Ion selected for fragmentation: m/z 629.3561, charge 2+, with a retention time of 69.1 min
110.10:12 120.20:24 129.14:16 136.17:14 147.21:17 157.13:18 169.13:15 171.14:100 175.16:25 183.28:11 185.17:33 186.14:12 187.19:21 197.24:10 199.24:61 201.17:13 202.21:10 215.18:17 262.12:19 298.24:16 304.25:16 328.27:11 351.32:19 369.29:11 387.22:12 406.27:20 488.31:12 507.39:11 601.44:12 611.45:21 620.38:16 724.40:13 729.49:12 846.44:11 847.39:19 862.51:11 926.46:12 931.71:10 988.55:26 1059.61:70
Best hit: VVAGSN(+0.98)LQDIIK - very likely, 90%; VVAGSNLQ(+0.98)DIIK - long shot, 5%
Too few site-determining ions to place the modification firmly.
Formula: C55H96N14O19
Theoretical neutral mass: 1256.6976 Da
Error: +0.0 ppm
Intensity explained: 42%
Precursor neutral mass: 1256.698 Da
Marked peaks, taking the likeliest candidate: 129.14 y1-H2O+, 147.21 y1+, 171.14 a2+, 199.24 b2+, 488.31 y4+, 620.38 p-H2O++, 729.49 y6+, 931.71 y8+, 988.55 y9+, 1059.61 y10+

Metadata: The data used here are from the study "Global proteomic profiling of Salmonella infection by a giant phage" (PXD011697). The biological source of the sample is Salmonella phage SPN3US. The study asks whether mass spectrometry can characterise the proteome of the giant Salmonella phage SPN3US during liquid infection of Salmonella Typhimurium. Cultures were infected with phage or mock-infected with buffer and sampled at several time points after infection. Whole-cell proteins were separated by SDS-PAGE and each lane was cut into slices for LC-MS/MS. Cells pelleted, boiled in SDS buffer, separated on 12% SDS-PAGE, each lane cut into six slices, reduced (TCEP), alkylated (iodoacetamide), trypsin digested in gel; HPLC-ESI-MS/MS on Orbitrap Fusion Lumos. Recorded for this sample: material: cells; medium: M9CA medium with glucose. Digest: trypsin. The data come from Orbitrap Fusion Lumos. Fragment masses are of low resolution, good to about 0.5 m/z.